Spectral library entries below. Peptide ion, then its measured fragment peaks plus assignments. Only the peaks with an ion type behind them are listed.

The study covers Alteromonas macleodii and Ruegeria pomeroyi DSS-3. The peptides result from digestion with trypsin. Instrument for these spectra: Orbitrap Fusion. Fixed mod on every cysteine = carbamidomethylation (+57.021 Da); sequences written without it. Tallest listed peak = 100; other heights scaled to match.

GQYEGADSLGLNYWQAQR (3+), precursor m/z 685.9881
159.092 44 imm(W)
169.061 39 b2-NH3
171.112 29 LG internal
173.129 13 SL-CO internal
175.119 61 y1
186.087 74 b2
187.072 16 EG internal
200.103 24 QA internal
201.123 20 SL internal
228.135 11 LN internal
244.093 12 GAD internal
265.119 14 YE-CO internal
284.197 18 LGL internal
285.157 11 GLN internal
293.113 22 YE internal
303.178 16 y2
349.152 11 b3
374.214 48 y3
485.245 18 y4-NH3
502.273 79 y4
688.351 100 y5
851.414 51 y6
921.389 10 b9
965.460 65 y7
1118.539 12 y9-NH3
1135.562 54 y9
Probability correct: 99%

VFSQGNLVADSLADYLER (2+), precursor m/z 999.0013
175.119 24 y1
201.123 4 SL internal
216.098 10 SQ internal
219.149 24 a2
235.107 5 FS internal
247.144 22 b2
273.120 6 SQG internal
285.155 9 GNL internal
300.130 4 QGN internal
304.161 9 y2
384.224 4 GNLV internal
417.250 8 y3
519.257 5 b5
580.308 43 y4
616.271 8 b6-NH3
695.330 12 y5
728.375 4 b7-H2O
729.362 7 b7-NH3
746.380 9 b7
766.372 18 y6
879.453 7 y7
966.488 41 y8
1081.513 32 y9
1134.538 5 y10-H2O
1152.551 100 y10
1233.612 4 y11-H2O
1251.619 68 y11
1364.703 19 y12
1478.748 11 y13
1479.745 13 y13 isotope
1535.765 28 y14
1750.859 7 y16
Probability correct: 99%